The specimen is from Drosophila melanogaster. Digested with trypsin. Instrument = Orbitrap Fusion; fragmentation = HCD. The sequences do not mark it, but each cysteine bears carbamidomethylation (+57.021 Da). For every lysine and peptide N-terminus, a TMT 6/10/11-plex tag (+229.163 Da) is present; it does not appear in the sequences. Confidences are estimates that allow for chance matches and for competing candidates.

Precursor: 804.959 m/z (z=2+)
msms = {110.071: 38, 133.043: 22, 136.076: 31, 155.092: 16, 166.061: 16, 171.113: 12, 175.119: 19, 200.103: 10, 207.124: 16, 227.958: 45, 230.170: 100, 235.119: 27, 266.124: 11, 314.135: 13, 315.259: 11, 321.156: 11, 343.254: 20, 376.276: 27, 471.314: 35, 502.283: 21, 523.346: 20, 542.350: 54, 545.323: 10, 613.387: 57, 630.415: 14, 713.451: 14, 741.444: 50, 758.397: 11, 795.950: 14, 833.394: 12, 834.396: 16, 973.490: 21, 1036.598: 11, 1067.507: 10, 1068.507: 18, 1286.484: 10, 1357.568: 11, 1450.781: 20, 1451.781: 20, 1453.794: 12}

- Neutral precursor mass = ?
  From (m/z − 1.00728) × 2 we get 1607.903 Da.

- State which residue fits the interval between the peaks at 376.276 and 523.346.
  Measured gap 147.070 versus residue mass 147.068: a match to phenylalanine (F).

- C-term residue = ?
  Lysine, symbol K.

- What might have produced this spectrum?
  GTNAGQTNIFK (0.99)

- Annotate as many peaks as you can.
  230.17 is cleaved tag, 376.28 is y1, 502.28 is b3, 523.35 is y2, 758.40 is b6, 795.95 is prec-H2O^2+, 973.49 is b8, 1036.60 is y7

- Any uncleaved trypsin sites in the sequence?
  Missed cleavages: none.

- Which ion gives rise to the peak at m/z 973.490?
  The m/z 973.490 peak is b8, meaning the first 8 residues (GTNAGQTN), charge 1+.